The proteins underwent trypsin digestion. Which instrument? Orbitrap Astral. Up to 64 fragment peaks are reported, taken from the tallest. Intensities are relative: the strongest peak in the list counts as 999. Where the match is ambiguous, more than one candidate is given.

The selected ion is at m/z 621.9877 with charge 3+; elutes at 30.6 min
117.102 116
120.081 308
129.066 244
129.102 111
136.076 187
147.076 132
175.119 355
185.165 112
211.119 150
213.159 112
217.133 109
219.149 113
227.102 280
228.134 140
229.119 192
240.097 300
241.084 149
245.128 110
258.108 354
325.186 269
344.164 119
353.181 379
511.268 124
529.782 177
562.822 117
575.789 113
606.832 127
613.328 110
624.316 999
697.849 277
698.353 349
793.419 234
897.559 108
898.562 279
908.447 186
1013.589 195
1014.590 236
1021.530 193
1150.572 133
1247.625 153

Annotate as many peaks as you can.
* 120.08 = immonium F
* 175.12 = y1
* 185.17 = int. IV-CO
* 213.16 = int. IV
* 217.13 = int. FP-CO
* 227.10 = int. PE
* 229.12 = int. ID
* 240.10 = b2-H2O
* 241.08 = b2-NH3
* 245.13 = int. FP
* 258.11 = b2
* 353.18 = b3-H2O
* 511.27 = y8++
* 575.79 = y9++
* 624.32 = y10++
* 697.85 = y11++
* 698.35 = y11++ isotope
* 793.42 = y6
* 908.45 = y7
* 1021.53 = y8
* 1150.57 = y9
* 1247.63 = y10

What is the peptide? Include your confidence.
EQIVFPEIDFDKIDR, secure, 99%